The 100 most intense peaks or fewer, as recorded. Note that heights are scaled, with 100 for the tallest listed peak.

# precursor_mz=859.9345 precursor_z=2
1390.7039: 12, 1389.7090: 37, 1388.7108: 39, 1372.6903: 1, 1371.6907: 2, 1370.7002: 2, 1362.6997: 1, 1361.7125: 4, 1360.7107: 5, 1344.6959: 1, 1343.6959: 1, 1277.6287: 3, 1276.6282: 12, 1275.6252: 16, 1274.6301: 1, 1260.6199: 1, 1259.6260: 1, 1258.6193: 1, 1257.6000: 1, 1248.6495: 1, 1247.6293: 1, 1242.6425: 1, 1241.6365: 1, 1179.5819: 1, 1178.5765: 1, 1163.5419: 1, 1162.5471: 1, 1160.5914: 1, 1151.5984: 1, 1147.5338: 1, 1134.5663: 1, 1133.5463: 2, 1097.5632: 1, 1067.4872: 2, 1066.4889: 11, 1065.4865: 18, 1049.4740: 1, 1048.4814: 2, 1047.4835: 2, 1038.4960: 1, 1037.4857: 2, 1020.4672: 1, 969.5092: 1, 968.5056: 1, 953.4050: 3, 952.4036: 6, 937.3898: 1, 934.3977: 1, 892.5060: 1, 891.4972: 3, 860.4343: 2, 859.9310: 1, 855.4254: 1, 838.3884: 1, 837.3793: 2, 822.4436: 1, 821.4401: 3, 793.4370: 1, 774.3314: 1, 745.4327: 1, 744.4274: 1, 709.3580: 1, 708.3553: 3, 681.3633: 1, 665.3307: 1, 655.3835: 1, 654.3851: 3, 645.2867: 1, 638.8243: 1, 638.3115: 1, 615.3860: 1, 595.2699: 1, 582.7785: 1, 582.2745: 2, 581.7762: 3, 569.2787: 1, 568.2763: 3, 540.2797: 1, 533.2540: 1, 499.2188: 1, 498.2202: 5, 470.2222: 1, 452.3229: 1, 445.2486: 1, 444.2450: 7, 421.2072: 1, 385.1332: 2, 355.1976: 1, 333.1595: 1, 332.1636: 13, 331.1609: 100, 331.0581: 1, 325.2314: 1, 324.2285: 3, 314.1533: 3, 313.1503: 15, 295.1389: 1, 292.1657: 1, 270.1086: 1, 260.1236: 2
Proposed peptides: {"KYEFPGDDIPIIPGSA": 0.99}
Chemical formula: C80H119N17O25
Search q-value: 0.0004
Measured neutral mass: 1717.854 Da
Specificity: one end was not made by the enzyme
Residues whose order the peaks leave open: K1-Y2, G6-D7, P13-A16
Annotated peaks:
* 270.1086 = internal PGD
* 292.1657 = b2
* 313.1503 = y4-H2O
* 314.1533 = y4-H2O+i
* 324.2285 = internal IPI
* 325.2314 = internal IPI+i
* 331.1609 = y4
* 332.1636 = y4+i
* 355.1976 = internal IPGS
* 385.1332 = internal PGDD
* 421.2072 = b3
* 444.2450 = y5
* 445.2486 = y5+i
* 498.2202 = internal PGDDI
* 499.2188 = internal PGDDI+i
* 533.2540 = b9²⁺
* 540.2797 = a4
* 568.2763 = b4
* 569.2787 = b4+i
* 581.7762 = b10²⁺
* 582.2745 = b10²⁺+i
* 582.7785 = b10²⁺+2i
* 595.2699 = internal PGDDIP
* 638.3115 = b11²⁺
* 654.3851 = y7
* 655.3835 = y7+i
* 665.3307 = b5
* 837.3793 = b7
* 838.3884 = b7+i
* 859.9310 = parent²⁺
* 860.4343 = parent²⁺+i
* 934.3977 = b8-H2O
* 952.4036 = b8
* 953.4050 = b8+i
* 1047.4835 = b9-H2O
* 1048.4814 = b9-H2O+i
* 1065.4865 = b9
* 1066.4889 = b9+i
* 1067.4872 = b9+2i
* 1151.5984 = y12
* 1162.5471 = b10
* 1163.5419 = b10+i
* 1247.6293 = a11
* 1275.6252 = b11
* 1276.6282 = b11+i
* 1277.6287 = b11+2i
* 1360.7107 = a12
* 1361.7125 = a12+i
* 1370.7002 = b12-H2O
* 1371.6907 = b12-NH3
* 1372.6903 = b12-NH3+i
* 1388.7108 = b12
* 1389.7090 = b12+i
* 1390.7039 = b12+2i

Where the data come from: Sample origin: Myxococcus xanthus. Recorded for this sample: material: cells; treatment: biotin 100 µM and cephalexin 35 µg/ml; time: 4 h; medium: 1% CTT liquid medium; extract: streptavidin enrichment of biotinylated proteins, on-bead tryptic digest. The sample was digested using trypsin. Peptides were fragmented with HCD and the spectra were recorded on Orbitrap Exploris 480.